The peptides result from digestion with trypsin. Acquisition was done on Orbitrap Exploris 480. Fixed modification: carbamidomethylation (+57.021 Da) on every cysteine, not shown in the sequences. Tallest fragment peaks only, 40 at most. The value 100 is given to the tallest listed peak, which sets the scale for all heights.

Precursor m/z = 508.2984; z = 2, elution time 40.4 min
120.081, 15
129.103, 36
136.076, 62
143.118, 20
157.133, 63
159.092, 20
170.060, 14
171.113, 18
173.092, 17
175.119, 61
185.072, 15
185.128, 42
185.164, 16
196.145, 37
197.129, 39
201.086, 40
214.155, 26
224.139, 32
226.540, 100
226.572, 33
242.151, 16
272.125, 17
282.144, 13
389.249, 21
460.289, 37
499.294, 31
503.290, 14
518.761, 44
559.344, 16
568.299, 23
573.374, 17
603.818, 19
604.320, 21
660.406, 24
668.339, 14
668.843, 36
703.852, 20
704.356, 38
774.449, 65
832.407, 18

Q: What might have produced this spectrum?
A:
- QLNSLATLR [secure]

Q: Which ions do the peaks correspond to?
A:
mz,ion
774.45,y7
175.12,y1
460.29,y4
224.14,b2-H2O
499.29,parent-H2O++
214.16,a2
660.41,y6
389.25,y3
573.37,y5
242.15,b2

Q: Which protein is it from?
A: dynamin GTPase (DAEQUDRAFT_662860, A0A165T7M5, Daedalea quercina), residues 900 to 908 (other genes whose proteins hold it: 1).

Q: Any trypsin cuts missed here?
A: Missed cleavages: none.